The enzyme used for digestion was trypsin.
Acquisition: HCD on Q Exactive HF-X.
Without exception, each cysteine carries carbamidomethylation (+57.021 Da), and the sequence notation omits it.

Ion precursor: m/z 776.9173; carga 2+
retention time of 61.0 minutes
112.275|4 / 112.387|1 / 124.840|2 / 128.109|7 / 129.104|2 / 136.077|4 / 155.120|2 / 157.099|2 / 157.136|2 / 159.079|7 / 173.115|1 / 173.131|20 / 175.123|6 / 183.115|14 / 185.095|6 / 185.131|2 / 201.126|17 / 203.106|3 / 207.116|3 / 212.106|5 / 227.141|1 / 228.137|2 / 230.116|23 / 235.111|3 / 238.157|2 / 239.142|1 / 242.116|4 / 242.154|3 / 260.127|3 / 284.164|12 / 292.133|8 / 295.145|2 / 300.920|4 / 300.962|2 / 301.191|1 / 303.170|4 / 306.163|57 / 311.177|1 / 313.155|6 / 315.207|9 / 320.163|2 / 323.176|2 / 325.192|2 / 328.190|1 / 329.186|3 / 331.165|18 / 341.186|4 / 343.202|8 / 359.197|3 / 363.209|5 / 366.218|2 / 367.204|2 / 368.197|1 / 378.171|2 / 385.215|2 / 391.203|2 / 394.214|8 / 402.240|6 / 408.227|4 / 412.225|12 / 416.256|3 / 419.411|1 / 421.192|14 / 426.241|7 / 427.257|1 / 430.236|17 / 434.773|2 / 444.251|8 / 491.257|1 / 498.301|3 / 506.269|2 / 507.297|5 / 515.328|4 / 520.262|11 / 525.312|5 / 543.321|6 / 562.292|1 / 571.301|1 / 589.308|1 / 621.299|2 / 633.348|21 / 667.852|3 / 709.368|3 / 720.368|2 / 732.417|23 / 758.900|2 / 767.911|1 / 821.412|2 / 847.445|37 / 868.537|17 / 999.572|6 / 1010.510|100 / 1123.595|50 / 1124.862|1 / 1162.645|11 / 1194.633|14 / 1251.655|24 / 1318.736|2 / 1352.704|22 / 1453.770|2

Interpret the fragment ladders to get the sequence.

The precursor has m/z 776.9173 and charge 2+, which gives a neutral mass of 1551.820 Da.

With water plus a proton (19.018) as the starting point, the y ladder from the C-terminus reads:
y1 175.123: +156.105 = R
y2 306.163: +131.040 = M
y3 421.192: +115.029 = D
y4 520.262: +99.070 = V
y5 633.348: +113.086 = L/I
y6 732.417: +99.069 = V
y7 847.445: +115.028 = D
y8 1010.510: +163.065 = Y
y9 1123.595: +113.085 = L/I
y10 1194.633: +71.038 = A
y11 1251.655: +57.022 = G
y12 1352.704: +101.049 = T
Subtract the last y ion from the whole peptide (MH+): 200.12 = possibly L/I + S, or T + V (order not shown)

The b ions, taken from the N-terminus, build up from a proton (1.007):
b2 201.126: +200.119 = possibly L/I + S, or T + V (order not shown)
b4 359.197: +158.071 = possibly A + S, or G + T (order not shown)
b5 430.236: +71.039 = A
b6 543.321: +113.085 = L/I
b8 821.412: +278.091 = possibly D + Y, or F + M, or M + M(+15.99) (order not shown)

That gives (200.119 Da)TGALYDVLVDMR; these steps do not settle the rest. Leu and Ile weigh the same, so both are written L.

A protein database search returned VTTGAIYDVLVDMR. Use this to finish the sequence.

The gap of 200.119 is VT, calculated 200.116.
The peptide's calculated mass is 1551.797 Da.

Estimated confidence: 0.99
Fragment annotation: 175.123 (y1); 306.163 (y2); 421.192 (y3); 520.262 (y4); 633.348 (y5); 732.417 (y6); 847.445 (y7); 1010.510 (y8); 1123.595 (y9); 1194.633 (y10); 1251.655 (y11); 1352.704 (y12); 201.126 (b2); 359.197 (b4); 430.236 (b5); 543.321 (b6); 821.412 (b8); 589.308 (y10-NH3^2); 667.852 (y12-H2O^2); 183.115 (b2-H2O); 284.164 (b3-H2O); 341.186 (b4-H2O); 412.225 (b5-H2O); 525.312 (b6-H2O); 173.131 (a2); 402.240 (a5); 515.328 (a6); 767.911 (prec-H2O^2); 157.136 (int(AI-CO)); 159.079 (int(TG)); 185.095 (int(TT-H2O)); 185.131 (int(AI)); 203.106 (int(TT)); 212.106 (int(TGA-H2O)); 230.116 (int(TGA)); 242.116 (int(TTG-H2O)); 242.154 (int(GAI)); 260.127 (int(TTG)); 328.190 (int(DVL)); 331.165 (int(TTGA)); 343.202 (int(TGAI)); 378.171 (int(YDV)); 491.257 (int(IYDV)); 136.077 (imm. Y)
Likely also present: AYGVYMPELGLLAR, 2+, precursor 776.93. Ions: 235.111 (b2); 292.133 (b3); 391.203 (b4); 868.537 (y8); 999.572 (y9); 1162.645 (y10); 1318.736 (y12)